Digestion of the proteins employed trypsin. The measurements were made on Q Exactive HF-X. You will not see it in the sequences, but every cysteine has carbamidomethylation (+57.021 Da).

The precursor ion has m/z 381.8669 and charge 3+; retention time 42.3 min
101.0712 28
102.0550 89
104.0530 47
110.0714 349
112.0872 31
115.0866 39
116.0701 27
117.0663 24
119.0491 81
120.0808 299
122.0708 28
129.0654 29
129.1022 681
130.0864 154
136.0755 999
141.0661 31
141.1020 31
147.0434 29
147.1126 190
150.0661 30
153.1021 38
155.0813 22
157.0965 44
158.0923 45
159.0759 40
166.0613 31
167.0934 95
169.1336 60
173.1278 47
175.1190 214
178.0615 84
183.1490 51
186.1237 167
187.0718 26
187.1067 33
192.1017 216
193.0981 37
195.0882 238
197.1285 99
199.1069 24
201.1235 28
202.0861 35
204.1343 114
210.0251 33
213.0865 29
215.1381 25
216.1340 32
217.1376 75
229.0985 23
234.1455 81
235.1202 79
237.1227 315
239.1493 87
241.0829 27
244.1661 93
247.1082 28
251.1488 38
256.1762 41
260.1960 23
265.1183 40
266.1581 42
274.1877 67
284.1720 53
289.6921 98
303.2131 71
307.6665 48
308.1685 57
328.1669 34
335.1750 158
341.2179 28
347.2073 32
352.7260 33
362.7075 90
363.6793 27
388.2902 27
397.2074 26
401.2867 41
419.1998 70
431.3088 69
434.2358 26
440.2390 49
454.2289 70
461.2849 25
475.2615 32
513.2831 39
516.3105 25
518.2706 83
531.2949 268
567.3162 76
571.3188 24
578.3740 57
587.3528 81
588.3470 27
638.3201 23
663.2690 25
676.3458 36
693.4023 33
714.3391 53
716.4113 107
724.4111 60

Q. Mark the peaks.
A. 147.1126 = y(1) | 204.1343 = y(2) | 335.1750 = y(3) | 531.2949 = y(5) | 716.4113 = y(7) | 440.2390 = y(8)++ | 265.1183 = b(2) | 129.1022 = y(1)-H2O | 130.0864 = y(1)-NH3 | 186.1237 = y(2)-H2O | 187.1067 = y(2)-NH3 | 247.1082 = b(2)-H2O | 237.1227 = a(2) | 328.1669 = int(PVM) | 104.0530 = immonium M | 136.0755 = immonium Y

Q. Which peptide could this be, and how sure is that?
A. YTYGKPVMGK (0.99)